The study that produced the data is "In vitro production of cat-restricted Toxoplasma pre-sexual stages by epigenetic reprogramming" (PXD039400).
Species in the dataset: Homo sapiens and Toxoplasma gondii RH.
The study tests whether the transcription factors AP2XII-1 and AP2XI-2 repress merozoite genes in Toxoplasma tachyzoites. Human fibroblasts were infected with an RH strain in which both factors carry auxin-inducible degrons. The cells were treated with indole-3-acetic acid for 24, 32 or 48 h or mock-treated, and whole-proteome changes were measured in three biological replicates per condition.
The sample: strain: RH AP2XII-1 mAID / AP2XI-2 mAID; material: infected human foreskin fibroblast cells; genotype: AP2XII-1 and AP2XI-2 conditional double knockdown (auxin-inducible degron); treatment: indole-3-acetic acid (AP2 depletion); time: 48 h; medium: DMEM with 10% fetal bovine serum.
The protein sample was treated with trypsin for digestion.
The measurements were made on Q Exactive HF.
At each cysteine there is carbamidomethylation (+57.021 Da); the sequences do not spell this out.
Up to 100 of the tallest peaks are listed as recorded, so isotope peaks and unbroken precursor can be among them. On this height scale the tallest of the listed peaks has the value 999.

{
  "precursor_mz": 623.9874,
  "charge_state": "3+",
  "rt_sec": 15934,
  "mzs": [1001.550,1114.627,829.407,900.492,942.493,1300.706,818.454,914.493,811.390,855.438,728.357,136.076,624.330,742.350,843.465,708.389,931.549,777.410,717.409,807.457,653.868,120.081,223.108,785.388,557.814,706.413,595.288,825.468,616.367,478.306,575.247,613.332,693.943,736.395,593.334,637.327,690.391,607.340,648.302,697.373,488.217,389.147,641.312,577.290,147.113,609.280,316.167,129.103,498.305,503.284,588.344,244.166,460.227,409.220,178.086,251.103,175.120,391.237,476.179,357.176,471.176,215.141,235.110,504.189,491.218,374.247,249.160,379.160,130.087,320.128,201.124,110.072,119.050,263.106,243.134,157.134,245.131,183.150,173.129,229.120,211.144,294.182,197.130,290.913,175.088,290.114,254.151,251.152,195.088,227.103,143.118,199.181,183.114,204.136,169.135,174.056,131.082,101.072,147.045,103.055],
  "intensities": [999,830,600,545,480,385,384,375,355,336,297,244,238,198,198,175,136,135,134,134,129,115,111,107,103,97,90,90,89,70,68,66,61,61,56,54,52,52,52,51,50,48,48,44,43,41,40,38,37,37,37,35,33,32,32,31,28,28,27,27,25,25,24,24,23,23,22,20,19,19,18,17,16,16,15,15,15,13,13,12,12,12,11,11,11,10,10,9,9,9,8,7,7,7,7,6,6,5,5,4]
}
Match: YSGDFSVITGHLDAFLK
How sure: high
Modifications: none
Calculated mass: 1868.9309 Da
Matched intensity: 42%
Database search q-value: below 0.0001
From protein: Hook protein (BN1205_082980, V4Z0C7)
Protein's organism: Toxoplasma gondii
Residues whose order the peaks leave open: Y1-S2, G3-F5, F15-L16
Assigned peaks: 147.11 [y1]; 204.14 [y3 2+]; 478.31 [y4]; 593.33 [y5]; 706.41 [y6]; 843.47 [y7]; 900.49 [y8]; 1001.55 [y9]; 1114.63 [y10]; 557.81 [y10 2+]; 607.34 [y11 2+]; 1300.71 [y12]; 251.10 [b2]; 129.10 [y1-H2O]; 130.09 [y1-NH3]; 825.47 [y7-H2O]; 290.11 [b3-H2O]; 223.11 [a2]; 195.09 [int GH]; 197.13 [int IT-H2O]; 201.12 [int LD-CO]; 215.14 [int IT]; 229.12 [int LD]; 235.11 [int FS]; 251.15 [int HL]; 409.22 [int ITGH]; 110.07 [Imm-H]; 120.08 [Imm-F]; 136.08 [Imm-Y]